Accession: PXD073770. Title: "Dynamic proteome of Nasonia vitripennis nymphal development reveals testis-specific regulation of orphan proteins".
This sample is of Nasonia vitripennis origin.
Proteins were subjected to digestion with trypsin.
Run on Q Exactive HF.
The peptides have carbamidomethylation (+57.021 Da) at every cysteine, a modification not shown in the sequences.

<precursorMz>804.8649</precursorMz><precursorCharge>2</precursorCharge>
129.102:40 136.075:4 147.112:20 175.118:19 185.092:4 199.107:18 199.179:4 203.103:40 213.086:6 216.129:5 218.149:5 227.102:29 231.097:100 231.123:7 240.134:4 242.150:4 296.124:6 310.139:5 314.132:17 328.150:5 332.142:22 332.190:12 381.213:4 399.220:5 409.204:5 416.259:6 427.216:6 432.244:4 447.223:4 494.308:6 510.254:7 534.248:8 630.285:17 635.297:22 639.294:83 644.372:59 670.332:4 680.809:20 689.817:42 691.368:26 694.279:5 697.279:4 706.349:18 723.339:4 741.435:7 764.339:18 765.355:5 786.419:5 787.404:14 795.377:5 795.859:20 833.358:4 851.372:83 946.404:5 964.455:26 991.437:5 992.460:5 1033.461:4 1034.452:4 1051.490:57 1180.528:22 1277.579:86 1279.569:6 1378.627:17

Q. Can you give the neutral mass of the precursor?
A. Using (m/z − 1.00728) × 2, the mass is 1607.715 Da.

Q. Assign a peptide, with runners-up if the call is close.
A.
- TETPESISETSDNAK (very strong, 99%)

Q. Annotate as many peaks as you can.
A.
129.102,y1-H2O
147.112,y1
199.107,int TP
203.103,a2
213.086,b2-H2O
218.149,y2
227.102,int PE
231.097,b2
310.139,int ETP-H2O
314.132,b3-H2O
328.150,int ETP
332.142,b3
332.190,y3
427.216,int PESI
447.223,y4
534.248,y5
630.285,y12-H2O^2+
635.297,y6
639.294,y12^2+
680.809,y13-H2O^2+
689.817,y13^2+
764.339,y7
795.859,parent-H2O^2+
833.358,y8-H2O
851.372,y8
964.455,y9
1034.452,y10-NH3
1051.490,y10
1180.528,y11
1277.579,y12
1378.627,y13

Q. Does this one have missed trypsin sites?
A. The peptide contains none.

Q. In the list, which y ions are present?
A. y1, y2, y3, y4, y5, y6, y7, y8, y9, y10, y11, y12 and y13.

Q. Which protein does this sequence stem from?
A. Microtubule-associated protein futsch (A0A7M7HGD8), residues 4593 to 4607 (other genes whose proteins hold it: 1).